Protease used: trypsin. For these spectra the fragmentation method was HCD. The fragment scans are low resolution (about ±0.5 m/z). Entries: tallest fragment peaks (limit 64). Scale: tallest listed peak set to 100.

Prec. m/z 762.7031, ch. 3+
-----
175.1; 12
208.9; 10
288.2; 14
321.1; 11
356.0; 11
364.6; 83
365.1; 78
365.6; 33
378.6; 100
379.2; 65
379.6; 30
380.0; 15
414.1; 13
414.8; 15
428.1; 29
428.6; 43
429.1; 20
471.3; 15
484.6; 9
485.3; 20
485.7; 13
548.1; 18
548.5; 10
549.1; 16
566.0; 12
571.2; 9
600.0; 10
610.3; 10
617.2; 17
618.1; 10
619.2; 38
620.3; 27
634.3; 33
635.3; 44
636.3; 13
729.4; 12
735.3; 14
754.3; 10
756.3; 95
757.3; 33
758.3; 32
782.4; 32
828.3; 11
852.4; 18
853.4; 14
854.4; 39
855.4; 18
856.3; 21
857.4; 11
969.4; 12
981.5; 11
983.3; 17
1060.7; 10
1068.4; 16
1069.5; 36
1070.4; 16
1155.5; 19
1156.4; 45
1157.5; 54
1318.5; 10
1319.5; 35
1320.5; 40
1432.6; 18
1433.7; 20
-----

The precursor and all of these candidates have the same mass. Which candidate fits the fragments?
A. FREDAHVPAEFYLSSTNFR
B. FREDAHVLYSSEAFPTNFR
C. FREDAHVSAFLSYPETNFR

The answer is B, FREDAHVLYSSEAFPTNFR. Tally of matched b and y ions: 10 for A, 18 for B and 10 for C.

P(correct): 99%
Marked peaks: 175.1 [y(1)], 378.6 [b(6)²⁺], 428.6 [b(7)²⁺], 484.6 [b(8)²⁺], 548.1 [b(4)], 610.3 [b(10)²⁺], 617.2 [y(5)-NH3], 619.2 [b(5)], 634.3 [y(5)], 756.3 [b(6)], 757.3 [b(6) M+1], 852.4 [y(7)], 981.5 [y(8)], 1068.4 [y(9)], 1155.5 [y(10)], 1318.5 [y(11)]